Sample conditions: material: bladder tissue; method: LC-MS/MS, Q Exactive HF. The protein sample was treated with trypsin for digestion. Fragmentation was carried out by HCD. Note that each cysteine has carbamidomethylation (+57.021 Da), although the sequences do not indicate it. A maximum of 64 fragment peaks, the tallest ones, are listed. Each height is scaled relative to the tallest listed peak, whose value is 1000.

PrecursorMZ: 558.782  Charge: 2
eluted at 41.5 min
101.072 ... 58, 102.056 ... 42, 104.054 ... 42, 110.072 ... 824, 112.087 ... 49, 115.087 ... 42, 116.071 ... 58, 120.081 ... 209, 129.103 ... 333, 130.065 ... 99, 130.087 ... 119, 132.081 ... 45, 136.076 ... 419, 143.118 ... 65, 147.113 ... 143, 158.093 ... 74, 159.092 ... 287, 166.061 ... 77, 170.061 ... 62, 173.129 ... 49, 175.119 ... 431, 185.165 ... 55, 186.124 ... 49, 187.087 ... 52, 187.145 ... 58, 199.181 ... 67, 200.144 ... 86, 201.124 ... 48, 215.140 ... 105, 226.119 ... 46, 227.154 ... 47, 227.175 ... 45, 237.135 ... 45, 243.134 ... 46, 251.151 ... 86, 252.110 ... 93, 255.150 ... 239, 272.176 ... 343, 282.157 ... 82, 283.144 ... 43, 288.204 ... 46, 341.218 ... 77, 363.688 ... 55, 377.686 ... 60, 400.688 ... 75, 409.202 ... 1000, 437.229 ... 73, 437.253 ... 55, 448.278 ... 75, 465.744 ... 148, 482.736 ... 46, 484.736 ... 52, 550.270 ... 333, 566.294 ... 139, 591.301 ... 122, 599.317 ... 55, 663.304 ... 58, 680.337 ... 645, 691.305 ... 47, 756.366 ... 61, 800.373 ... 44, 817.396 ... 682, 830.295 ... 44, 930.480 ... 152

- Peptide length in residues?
  A total of 8 residues.

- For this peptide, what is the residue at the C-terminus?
  The residue is arginine (R).

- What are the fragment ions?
  - 175.119: y1 +R
- 437.253: y3 +YV
- 566.294: y4 +E
- 680.337: y5 +N
- 817.396: y6 +H
- 409.202: y6(2+)
- 930.480: y7 +L
- 465.744: y7(2+)
- 437.229: b3 +WLH
- 158.093: y1-17
- 663.304: y5-17
- 800.373: y6-17
- 400.688: y6-17(2+)
- 282.157: b2-18
- 272.176: a2
- 550.270: parent-17(2+)
- 251.151: int(LH)
- 252.110: int(HN)
- 102.056: Imm-E
- 110.072: Imm-H
- 112.087: Imm-R-17
- 136.076: Imm-Y
- 159.092: Imm-W

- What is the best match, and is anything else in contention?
  WLHNEYVR 99%

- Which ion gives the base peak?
  What appears at m/z 409.202 is y6(2+), namely the last 6 residues (HNEYVR), charge 2+.

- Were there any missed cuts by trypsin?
  No missed cleavages.